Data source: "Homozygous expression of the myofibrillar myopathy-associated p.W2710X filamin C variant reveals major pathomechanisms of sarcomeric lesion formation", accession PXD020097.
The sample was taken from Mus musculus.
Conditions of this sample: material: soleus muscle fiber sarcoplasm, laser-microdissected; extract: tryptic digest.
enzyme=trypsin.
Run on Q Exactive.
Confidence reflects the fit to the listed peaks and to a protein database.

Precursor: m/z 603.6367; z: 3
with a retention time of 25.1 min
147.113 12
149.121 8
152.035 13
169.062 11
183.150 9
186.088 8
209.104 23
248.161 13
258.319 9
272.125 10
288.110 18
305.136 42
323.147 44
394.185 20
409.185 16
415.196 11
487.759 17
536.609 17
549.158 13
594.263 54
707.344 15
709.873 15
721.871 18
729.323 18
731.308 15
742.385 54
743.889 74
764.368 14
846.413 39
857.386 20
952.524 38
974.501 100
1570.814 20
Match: none found
Neutral mass: 1807.888 Da